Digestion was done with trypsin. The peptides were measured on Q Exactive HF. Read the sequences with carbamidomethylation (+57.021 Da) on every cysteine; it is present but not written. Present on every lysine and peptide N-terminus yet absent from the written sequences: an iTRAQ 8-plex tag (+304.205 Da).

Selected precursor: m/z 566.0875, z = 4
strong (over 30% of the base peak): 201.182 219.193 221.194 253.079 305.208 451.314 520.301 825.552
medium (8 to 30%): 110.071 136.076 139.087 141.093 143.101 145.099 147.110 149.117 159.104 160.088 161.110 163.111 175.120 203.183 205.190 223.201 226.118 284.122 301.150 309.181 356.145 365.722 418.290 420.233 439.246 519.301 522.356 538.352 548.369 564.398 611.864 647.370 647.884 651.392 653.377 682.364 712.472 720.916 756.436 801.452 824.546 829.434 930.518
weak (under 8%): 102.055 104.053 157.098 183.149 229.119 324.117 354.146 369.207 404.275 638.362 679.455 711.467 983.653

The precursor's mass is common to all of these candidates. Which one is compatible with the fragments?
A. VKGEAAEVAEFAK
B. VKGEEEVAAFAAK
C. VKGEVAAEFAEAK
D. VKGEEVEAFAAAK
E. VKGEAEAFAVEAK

E (VKGEAEAFAVEAK). b and y ions that find a matching peak: 3 for A, 3 for B, 4 for C, 3 for D and 8 for E.

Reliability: high, 99%
Ions assigned: [(102.055, "imm E"), (404.275, "b1"), (451.314, "y1"), (520.301, "y7++"), (522.356, "y2"), (611.864, "b6++"), (647.370, "b7++"), (651.392, "y3"), (720.916, "b8++"), (756.436, "b9++")]